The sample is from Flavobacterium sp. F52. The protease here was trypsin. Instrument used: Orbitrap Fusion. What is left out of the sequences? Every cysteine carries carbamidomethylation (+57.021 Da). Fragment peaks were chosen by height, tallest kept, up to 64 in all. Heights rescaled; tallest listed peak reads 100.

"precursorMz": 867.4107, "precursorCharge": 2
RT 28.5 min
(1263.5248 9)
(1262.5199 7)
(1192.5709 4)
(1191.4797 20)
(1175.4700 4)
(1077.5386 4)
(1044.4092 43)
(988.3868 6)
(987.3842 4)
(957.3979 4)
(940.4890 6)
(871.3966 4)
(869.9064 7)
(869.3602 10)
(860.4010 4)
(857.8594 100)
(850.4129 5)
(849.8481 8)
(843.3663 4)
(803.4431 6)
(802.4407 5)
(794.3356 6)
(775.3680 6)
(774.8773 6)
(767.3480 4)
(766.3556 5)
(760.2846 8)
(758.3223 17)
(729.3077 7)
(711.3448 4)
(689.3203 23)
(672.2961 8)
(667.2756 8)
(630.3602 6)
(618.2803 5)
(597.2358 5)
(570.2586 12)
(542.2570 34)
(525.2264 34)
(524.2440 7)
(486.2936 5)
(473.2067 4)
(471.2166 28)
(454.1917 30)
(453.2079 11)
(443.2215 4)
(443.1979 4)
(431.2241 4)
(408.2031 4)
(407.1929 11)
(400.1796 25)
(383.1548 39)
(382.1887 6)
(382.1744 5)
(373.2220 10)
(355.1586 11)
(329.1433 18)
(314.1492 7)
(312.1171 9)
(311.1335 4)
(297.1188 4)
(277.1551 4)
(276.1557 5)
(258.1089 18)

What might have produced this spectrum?
GQQLDDHYFGSIPTR [very strong]

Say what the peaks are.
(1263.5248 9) ?
(1262.5199 7) ?
(1192.5709 4) y10
(1191.4797 20) ?
(1175.4700 4) ?
(1077.5386 4) y9
(1044.4092 43) ?
(988.3868 6) ?
(987.3842 4) ?
(957.3979 4) b8
(940.4890 6) y8
(871.3966 4) ?
(869.9064 7) ?
(869.3602 10) ?
(860.4010 4) ?
(857.8594 100) ?
(850.4129 5) ?
(849.8481 8) ?
(843.3663 4) ?
(803.4431 6) ?
(802.4407 5) ?
(794.3356 6) b7
(775.3680 6) ?
(774.8773 6) y13++
(767.3480 4) ?
(766.3556 5) y13-NH3++
(760.2846 8) ?
(758.3223 17) ?
(729.3077 7) ?
(711.3448 4) ?
(689.3203 23) ?
(672.2961 8) b12-H2O++
(667.2756 8) ?
(630.3602 6) y6
(618.2803 5) ?
(597.2358 5) ?
(570.2586 12) ?
(542.2570 34) b5
(525.2264 34) b5-NH3
(524.2440 7) b5-H2O
(486.2936 5) ?
(473.2067 4) ?
(471.2166 28) ?
(454.1917 30) ?
(453.2079 11) ?
(443.2215 4) ?
(443.1979 4) ?
(431.2241 4) ?
(408.2031 4) ?
(407.1929 11) ?
(400.1796 25) ?
(383.1548 39) ?
(382.1887 6) ?
(382.1744 5) ?
(373.2220 10) y3
(355.1586 11) ?
(329.1433 18) ?
(314.1492 7) b3
(312.1171 9) ?
(311.1335 4) ?
(297.1188 4) b3-NH3
(277.1551 4) ?
(276.1557 5) ?
(258.1089 18) ?
Probably co-isolated: QEAAAAFGNDGMYMEK (2+, m/z 866.86): 258.1089 b2; 276.1557 y2; 329.1433 b3; 400.1796 b4; 407.1929 y3; 471.2166 b5; 570.2586 y4; 758.3223 y6; 1044.4092 y9; 1191.4797 y10; 1262.5199 y11